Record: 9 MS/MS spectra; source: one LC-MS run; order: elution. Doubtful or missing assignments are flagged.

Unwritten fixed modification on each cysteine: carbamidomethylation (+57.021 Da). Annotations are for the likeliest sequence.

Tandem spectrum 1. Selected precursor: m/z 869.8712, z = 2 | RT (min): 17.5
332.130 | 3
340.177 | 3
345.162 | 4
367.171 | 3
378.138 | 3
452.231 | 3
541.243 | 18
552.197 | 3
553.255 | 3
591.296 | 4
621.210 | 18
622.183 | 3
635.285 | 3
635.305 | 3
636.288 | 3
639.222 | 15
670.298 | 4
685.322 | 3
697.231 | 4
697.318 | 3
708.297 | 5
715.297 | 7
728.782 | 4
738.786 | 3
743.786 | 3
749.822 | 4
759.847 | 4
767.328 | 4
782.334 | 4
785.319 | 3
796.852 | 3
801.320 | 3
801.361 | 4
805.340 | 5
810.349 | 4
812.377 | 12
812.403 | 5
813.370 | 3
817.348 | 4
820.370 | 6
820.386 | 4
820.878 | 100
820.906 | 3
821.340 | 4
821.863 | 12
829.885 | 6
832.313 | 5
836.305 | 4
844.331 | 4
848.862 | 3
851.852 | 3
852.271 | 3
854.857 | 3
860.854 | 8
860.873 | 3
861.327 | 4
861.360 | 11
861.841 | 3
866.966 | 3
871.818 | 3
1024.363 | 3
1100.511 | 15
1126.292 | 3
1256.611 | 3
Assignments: 635.29: y(5), 1100.51: y(10), 552.20: b(4), 639.22: b(5) +S, 801.36: y(7)-18, 340.18: b(3)-98, 541.24: b(5)-98, 621.21: b(5)-18, 820.88: prec-98(2+), 860.87: prec-18(2+), 861.36: prec-17(2+)
Top hit: RNS[Phospho]NSPPSPSSMNQR
Match confidence: 60%
Competing matches: RNSNS[Phospho]PPSPSSMNQR [30%]

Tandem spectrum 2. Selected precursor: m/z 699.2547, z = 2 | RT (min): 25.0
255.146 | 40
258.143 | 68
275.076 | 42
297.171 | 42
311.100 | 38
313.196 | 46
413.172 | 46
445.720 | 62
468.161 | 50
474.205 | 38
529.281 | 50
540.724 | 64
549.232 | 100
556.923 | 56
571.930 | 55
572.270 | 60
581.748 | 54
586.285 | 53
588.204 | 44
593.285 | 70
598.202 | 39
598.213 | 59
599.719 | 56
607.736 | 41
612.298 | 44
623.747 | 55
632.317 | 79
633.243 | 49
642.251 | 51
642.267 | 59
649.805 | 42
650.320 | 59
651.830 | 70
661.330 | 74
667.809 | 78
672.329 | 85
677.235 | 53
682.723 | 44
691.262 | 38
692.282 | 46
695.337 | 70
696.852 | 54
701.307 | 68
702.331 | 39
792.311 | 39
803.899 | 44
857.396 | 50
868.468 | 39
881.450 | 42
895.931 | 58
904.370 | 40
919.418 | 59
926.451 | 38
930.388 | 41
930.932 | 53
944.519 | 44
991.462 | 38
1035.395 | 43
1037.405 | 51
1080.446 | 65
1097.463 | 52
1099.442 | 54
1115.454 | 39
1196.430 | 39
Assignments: 691.26: y(5), 792.31: y(6) +T, 1035.40: y(8) +NE, 598.21: y(9)(2+) +C, 258.14: y(2)-18, 593.29: y(5)-98, 1097.46: y(9)-98, 549.23: y(9)-98(2+)
Top hit: AMCNETTS[Phospho]FEK
Match confidence: 65%
Competing matches: AMCNETT[Phospho]SFEK [20%]

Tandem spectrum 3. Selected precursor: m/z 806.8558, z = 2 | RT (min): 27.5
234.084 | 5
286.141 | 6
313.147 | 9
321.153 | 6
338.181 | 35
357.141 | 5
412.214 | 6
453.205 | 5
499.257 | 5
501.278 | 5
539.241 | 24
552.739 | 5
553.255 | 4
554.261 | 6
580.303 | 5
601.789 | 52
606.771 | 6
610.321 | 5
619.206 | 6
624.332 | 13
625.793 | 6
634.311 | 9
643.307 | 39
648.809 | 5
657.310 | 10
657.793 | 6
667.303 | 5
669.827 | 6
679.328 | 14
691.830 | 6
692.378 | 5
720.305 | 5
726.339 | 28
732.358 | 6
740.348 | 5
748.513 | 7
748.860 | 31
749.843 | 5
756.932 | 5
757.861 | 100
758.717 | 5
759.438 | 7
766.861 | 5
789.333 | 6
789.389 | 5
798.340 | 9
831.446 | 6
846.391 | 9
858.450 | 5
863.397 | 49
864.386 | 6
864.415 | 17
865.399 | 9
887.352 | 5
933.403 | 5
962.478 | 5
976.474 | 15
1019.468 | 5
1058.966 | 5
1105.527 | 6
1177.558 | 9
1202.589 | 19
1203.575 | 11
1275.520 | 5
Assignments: 338.18: y(2) +YR, 453.21: y(3) +D, 554.26: y(4) +T, 726.34: y(6) +TA, 863.40: y(7) +H, 976.47: y(8) +L, 1105.53: y(9) +E, 1202.59: y(10) +P, 601.79: y(10)(2+), 887.35: b(8), 1275.52: b(12), 321.15: y(2)-17, 643.31: y(11)-98(2+), 313.15: b(4)-98, 539.24: b(6)-98, 619.21: b(6)-18, 789.39: b(8)-98, 1177.56: b(12)-98, 757.86: prec-98(2+), 798.34: prec-17(2+)
Top hit: GTAT[Phospho]PELHTATDYR
Match confidence: 95%
Explained intensity: 58%

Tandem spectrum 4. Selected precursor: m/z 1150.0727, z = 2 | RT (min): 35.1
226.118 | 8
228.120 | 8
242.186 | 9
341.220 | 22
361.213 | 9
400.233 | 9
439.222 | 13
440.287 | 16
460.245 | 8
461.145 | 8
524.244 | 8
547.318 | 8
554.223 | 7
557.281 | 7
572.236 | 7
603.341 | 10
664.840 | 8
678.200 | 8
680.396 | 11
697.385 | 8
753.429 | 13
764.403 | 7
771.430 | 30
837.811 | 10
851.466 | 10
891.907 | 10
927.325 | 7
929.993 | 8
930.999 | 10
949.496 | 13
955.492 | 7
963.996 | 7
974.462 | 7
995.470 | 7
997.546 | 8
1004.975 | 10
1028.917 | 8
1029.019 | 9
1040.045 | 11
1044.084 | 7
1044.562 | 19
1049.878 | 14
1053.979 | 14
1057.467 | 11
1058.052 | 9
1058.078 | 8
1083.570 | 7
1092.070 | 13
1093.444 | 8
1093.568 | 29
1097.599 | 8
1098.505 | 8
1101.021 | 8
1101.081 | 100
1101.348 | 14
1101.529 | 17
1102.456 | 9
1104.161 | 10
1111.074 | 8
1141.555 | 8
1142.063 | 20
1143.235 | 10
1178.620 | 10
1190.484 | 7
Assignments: 603.34: y(7), 771.43: y(9) +PA, 1097.60: y(12) +TPQ, 400.23: b(3) +DKR, 753.43: y(9)-18, 1083.57: y(22)-18(2+), 226.12: b(2)-18, 764.40: b(15)-98(2+), 964.00: b(20)-98(2+), 1101.08: prec-98(2+), 1141.56: prec-17(2+), 1142.06: prec-17(2+)+i
Top hit: DKRPLS[Phospho]GPDVGTPQPAGLASGAK
Match confidence: 70%
Competing matches: DKRPLSGPDVGT[Phospho]PQPAGLASGAK [20%]

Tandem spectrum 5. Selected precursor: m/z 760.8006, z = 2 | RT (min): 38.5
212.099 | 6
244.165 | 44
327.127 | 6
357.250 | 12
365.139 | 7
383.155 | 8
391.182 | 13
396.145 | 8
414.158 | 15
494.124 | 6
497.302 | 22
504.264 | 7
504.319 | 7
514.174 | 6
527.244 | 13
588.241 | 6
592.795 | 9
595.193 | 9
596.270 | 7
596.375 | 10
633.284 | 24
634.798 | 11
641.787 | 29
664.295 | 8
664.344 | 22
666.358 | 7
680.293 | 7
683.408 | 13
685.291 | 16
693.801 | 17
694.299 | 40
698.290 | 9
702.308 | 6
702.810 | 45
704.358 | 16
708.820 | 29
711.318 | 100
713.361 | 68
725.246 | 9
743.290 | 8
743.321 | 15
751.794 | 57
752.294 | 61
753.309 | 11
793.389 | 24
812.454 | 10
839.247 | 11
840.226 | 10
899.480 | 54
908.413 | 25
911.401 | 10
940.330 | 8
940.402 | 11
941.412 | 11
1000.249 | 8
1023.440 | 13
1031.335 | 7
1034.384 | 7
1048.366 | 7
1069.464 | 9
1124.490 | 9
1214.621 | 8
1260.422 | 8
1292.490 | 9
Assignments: 244.17: y(2) +PK, 357.25: y(3) +I, 504.32: y(4) +F, 664.34: y(5) +C, 793.39: y(6) +E, 908.41: y(7) +D, 1023.44: y(8) +D, 1124.49: y(9) +T, 839.25: b(7)-18, 840.23: b(7)-17, 1000.25: b(8)-17, 1260.42: b(10)-17, 751.79: prec-18(2+), 752.29: prec-17(2+)
Top hit: QTS[Phospho]TDDECFIPK
Match confidence: 50%
Competing matches: QT[Phospho]STDDECFIPK [45%]

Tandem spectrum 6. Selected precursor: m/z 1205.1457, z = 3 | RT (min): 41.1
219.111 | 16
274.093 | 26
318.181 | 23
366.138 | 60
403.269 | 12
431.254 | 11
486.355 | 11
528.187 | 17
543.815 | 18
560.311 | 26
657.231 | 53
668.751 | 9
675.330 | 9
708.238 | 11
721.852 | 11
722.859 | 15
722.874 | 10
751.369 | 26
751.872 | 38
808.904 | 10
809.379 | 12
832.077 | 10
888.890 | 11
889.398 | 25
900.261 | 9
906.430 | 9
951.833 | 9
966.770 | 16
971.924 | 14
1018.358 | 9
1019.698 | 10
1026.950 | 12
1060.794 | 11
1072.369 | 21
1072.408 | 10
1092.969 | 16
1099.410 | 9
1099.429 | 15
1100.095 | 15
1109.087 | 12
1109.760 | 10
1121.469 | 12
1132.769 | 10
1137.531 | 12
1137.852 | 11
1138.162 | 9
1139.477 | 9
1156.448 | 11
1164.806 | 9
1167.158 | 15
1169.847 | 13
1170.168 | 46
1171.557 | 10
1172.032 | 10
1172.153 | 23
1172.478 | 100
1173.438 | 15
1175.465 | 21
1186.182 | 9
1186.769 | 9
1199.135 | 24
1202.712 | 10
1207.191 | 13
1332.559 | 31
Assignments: 722.86: y(12)(2+), 751.37: y(13)(2+) +G, 888.89: y(15)(2+) +CD, 1099.41: y(28)(3+), 219.11: b(2) +FA, 318.18: b(3) +V, 560.31: b(5) +IE, 675.33: b(6) +D, 1121.47: b(10), 1172.48: prec-98(3+), 1199.14: prec-18(3+), 751.87: y(13)(2+)+i
Top hit: FAVIEDDSDEGGDDEY[Phospho]CDGDEDEDDLKKPLK
Match confidence: 50%
Competing matches: FAVIEDDS[Phospho]DEGGDDEYCDGDEDEDDLKKPLK [40%]

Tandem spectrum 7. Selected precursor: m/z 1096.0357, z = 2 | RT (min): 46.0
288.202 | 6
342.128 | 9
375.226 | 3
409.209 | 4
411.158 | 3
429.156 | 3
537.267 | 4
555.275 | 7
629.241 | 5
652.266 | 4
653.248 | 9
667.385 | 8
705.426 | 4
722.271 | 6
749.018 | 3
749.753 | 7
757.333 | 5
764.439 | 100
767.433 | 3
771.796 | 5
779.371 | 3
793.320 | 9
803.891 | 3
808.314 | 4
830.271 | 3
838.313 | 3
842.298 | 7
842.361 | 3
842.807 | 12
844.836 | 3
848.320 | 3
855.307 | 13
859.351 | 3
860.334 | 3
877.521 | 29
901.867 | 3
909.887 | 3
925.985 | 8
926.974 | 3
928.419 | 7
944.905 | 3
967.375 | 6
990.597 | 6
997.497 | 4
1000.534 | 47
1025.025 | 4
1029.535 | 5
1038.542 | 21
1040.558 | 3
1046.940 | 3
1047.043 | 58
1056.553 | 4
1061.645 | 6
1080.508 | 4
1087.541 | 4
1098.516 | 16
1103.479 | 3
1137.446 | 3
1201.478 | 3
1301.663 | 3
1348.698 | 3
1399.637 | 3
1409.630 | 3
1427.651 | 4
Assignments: 288.20: y(2) +IR, 667.39: y(5) +HEL, 764.44: y(6) +P, 877.52: y(7) +I, 990.60: y(8) +I, 1061.65: y(9) +A, 653.25: b(5), 855.31: b(7) +SD, 555.28: b(5)-98, 722.27: b(6)-18, 757.33: b(7)-98, 1103.48: b(11)-98, 1409.63: b(13)-18, 1047.04: prec-98(2+)
Top hit: KDS[Phospho]LESDSSTAIIPHELIR
Match confidence: 85%
Explained intensity: 48%

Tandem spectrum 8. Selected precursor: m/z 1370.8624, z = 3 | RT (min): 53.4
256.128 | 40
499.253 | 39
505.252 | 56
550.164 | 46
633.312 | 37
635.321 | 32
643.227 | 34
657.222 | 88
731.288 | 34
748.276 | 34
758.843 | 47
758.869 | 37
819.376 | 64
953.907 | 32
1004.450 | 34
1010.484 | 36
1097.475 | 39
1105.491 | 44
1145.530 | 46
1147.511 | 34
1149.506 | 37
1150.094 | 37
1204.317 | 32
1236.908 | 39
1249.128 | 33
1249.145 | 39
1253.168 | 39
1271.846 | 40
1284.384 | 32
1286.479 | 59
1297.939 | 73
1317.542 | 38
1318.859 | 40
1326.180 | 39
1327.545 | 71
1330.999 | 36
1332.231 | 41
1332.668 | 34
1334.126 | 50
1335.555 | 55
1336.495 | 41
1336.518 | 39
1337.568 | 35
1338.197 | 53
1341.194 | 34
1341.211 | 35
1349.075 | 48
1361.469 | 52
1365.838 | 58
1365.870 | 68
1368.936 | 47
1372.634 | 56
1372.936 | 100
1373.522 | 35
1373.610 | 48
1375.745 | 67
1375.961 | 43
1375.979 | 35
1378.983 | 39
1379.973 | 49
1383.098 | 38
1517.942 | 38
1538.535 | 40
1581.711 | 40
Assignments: 505.25: y(4), 633.31: y(5) +Q, 819.38: y(7) +AD, 1297.94: b(22)(2+), 1338.20: prec-98(3+)
Top hit: EAPERPS[Phospho]LEDT[Phospho]EPSDSGDEM[Oxidation]MDPASLEAEADQGLCR
Match confidence: 15%
Competing matches: EAPERPS[Phospho]LEDTEPS[Phospho]DSGDEM[Oxidation]MDPASLEAEADQGLCR [10%]; EAPERPS[Phospho]LEDTEPSDS[Phospho]GDEM[Oxidation]MDPASLEAEADQGLCR [10%]; EAPERPS[Phospho]LEDTEPSDSGDEM[Oxidation]MDPAS[Phospho]LEAEADQGLCR [5%]

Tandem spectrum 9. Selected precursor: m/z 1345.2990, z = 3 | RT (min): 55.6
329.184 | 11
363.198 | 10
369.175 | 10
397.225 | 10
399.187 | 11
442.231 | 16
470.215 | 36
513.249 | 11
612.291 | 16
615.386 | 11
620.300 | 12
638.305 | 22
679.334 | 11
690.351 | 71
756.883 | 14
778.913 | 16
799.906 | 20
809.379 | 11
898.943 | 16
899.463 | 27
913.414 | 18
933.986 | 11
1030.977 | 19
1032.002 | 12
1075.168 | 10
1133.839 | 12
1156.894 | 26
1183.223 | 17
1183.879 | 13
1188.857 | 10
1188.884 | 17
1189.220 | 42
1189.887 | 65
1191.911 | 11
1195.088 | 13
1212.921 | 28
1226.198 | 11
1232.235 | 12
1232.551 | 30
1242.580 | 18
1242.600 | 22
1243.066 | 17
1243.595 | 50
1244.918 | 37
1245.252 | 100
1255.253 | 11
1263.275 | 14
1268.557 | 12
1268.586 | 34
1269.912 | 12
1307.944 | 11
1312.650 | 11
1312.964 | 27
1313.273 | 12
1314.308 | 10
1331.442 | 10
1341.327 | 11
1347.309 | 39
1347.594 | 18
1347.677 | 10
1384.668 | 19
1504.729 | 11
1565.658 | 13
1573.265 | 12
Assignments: 690.35: y(6), 799.91: y(14)(2+), 898.94: y(16)(2+) +PT, 1030.98: y(18)(2+) +PS[Phospho], 1242.58: y(23)(2+), 1244.92: y(35)(3+), 1268.59: y(36)(3+) +A, 399.19: b(4), 470.22: b(5) +A, 638.31: b(7) +PA, 913.41: b(10) +SST, 620.30: b(7)-18, 1347.59: b(14)-17, 1312.65: prec-98(3+), 1245.25: y(35)(3+)+i
Top hit: TEAPAPASSTPQEPWPGPTAPS[Phospho]PTSRPPWAVDPAFAER
Match confidence: 55%

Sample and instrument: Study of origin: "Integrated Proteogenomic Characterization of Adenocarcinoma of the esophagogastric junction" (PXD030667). Sample origin: Homo sapiens. Digest: trypsin. The spectra were recorded on autoflex.